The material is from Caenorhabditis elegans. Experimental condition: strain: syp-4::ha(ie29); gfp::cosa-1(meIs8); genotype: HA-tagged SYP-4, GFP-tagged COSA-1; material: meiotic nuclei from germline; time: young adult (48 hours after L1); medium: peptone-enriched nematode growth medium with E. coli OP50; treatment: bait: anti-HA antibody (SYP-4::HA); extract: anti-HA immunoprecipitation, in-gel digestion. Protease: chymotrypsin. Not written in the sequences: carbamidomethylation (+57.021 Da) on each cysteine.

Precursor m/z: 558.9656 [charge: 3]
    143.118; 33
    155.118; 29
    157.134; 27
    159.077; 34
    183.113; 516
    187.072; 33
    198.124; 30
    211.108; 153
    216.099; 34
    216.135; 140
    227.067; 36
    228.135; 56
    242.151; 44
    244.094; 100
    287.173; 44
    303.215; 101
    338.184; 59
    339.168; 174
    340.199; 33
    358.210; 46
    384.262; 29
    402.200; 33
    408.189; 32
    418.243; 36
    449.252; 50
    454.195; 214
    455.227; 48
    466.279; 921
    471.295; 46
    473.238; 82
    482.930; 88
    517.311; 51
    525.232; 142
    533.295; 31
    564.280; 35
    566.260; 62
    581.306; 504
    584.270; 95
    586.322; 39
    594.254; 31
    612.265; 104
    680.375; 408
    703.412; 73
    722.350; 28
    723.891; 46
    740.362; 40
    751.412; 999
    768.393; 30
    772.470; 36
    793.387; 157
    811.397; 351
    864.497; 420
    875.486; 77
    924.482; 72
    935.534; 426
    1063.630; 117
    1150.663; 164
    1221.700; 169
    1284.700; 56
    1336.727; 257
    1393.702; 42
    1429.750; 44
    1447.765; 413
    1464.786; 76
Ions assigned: y2 +RY (338.184), y3 +K (466.279), y4 +D (581.306), y5 +V (680.375), y6 +A (751.412), y7 +I (864.497), y8 +A (935.534), y9 +K (1063.630), y10 +S (1150.663), y11 +A (1221.700), y12 +D (1336.727), y13 +Q (1464.786), b2 +(pyro)-QV (211.108), b3 +Q (339.168), b4 +D (454.195), b5 +A (525.232), b6 +S (612.265), b7 +K (740.362), b8 +A (811.397), b9 +I (924.482), y3-NH3 (449.252), y4-NH3 (564.280), y13-NH3 (1447.765), y13-H2O^2 (723.891), b6-H2O (594.254), b7-H2O (722.350), b8-H2O (793.387), a2 (183.113), a6 (584.270), int. AS (159.077), int. DA (187.072), int. SK-H2O (198.124), int. QD-CO (216.099), int. SK (216.135), int. VQ (228.135), int. QD (244.094), int. ASK (287.173), int. ASKA (358.210), int. KAIA (384.262), int. DASK (402.200)
Suggested sequence: (pyro)-QVQDASKAIAVDKRY
P(correct): 0.99
Mods: cyclisation to pyroglutamate on the N-terminus; Monoisotopic mass: 1673.8737 Da; Bond coverage: 12 of 14; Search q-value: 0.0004; Observed mass: 1673.875 Da; Order taken from the database: Q1-V2, R14-Y15